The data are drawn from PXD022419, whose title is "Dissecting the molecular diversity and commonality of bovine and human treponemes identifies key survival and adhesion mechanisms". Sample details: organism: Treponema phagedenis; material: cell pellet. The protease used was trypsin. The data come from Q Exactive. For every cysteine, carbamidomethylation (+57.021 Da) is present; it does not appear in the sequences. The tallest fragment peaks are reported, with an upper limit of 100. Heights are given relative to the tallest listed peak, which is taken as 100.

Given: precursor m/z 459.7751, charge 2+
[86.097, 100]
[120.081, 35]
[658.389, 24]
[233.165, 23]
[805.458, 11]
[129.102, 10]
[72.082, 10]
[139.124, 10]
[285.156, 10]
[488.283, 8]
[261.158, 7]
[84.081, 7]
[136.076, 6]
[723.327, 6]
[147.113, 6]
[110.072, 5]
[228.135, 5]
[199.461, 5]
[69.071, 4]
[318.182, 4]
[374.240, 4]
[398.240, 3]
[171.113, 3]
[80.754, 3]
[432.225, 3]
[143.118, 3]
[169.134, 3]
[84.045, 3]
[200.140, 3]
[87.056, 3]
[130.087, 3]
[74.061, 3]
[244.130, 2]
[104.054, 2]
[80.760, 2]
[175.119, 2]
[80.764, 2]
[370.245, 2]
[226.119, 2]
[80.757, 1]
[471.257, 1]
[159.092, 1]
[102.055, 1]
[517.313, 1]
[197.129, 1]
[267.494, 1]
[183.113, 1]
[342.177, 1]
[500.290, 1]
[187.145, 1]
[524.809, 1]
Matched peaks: 84.081 (Imm-K-NH3); 86.097 (Imm-L/I); 87.056 (Imm-N); 120.081 (Imm-F); 129.102 (y1-H2O); 130.087 (y1-NH3); 143.118 (internal GI-CO); 147.113 (y1); 171.113 (internal GI); 200.140 (internal IN-CO); 228.135 (internal IN); 233.165 (a2); 244.130 (y2-NH3); 261.158 (b2); 285.156 (internal GIN); 318.182 (b3); 342.177 (internal NLN); 374.240 (y3); 398.240 (internal GINL); 432.225 (internal FGIN); 471.257 (y4-NH3); 488.283 (y4); 658.389 (b6); 805.458 (y7)
Ranked matches: {"IFGINLNK": 0.99}
Modified residues: none
Elemental formula: C43H71N11O11
Calculated mass: 917.5335 Da
Error: +2.4 ppm
Intensity explained: 78%
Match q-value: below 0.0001
Neutral mass: 917.536 Da
Residues whose order the peaks leave open: none